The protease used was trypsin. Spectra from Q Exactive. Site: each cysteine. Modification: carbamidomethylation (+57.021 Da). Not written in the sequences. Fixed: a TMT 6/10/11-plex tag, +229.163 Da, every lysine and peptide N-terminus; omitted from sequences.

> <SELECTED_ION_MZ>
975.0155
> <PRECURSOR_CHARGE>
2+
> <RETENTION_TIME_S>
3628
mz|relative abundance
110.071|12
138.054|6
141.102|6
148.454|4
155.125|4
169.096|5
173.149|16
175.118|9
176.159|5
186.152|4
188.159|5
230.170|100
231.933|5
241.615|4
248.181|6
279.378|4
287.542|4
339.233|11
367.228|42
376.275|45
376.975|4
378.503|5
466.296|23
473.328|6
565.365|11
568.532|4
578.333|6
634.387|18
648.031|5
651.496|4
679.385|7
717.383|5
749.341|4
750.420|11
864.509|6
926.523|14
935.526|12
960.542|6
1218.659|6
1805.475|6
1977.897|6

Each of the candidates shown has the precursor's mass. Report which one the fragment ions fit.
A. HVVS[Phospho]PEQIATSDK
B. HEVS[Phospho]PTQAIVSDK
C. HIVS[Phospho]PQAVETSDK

HVVS[Phospho]PEQIATSDK, option A. Matched b and y fragment ions: 7 for A, 3 for B and 4 for C.

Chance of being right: 99%
Peak identities: 230.170 = tag ion; 376.275 = y(1); 367.228 = b(1); 466.296 = b(2); 634.387 = b(4)-H3PO4; 110.071 = imm(H); 565.365 = b(3); 750.420 = y(5); 339.233 = a(1); 679.385 = y(4); 578.333 = y(3)